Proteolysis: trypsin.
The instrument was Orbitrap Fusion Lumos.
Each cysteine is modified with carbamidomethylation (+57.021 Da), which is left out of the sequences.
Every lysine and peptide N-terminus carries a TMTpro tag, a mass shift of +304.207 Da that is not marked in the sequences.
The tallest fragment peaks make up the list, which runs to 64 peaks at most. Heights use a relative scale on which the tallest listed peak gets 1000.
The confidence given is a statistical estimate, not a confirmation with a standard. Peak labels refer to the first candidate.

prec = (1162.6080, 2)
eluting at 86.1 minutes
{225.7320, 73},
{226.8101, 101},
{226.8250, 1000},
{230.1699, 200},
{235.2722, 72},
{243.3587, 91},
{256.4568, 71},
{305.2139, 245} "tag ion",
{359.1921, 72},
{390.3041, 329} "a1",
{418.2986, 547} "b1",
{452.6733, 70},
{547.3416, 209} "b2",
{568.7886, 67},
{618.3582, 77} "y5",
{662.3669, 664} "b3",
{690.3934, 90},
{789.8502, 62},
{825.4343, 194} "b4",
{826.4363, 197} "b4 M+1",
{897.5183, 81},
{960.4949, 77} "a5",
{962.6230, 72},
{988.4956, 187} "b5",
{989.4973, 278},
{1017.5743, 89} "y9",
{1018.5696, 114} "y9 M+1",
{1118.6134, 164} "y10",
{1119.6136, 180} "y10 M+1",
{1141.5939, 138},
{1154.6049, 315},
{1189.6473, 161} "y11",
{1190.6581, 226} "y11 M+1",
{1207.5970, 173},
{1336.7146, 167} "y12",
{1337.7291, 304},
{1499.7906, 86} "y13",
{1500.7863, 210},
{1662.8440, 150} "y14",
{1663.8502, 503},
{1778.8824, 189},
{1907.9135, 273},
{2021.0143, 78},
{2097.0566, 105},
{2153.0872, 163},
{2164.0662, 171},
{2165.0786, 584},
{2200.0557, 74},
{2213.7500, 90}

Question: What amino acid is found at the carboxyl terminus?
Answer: That is arginine (R).

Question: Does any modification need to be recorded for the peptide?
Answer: No modifications to list.

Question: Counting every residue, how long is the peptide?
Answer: Residue count: 17.

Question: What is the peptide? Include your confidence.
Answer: IEDYYFATSQLAQTTLR 99%

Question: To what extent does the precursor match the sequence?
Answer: By calculation the m/z is 1162.6083, which means an error of -0.3 ppm.

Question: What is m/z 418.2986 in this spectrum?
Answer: You are looking at b1 at m/z 418.2986, which corresponds to the first residue (I), charge 1+.

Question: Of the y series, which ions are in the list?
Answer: y5, y9, y10, y11, y12, y13 and y14.

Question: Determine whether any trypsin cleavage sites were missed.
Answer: Count: 0.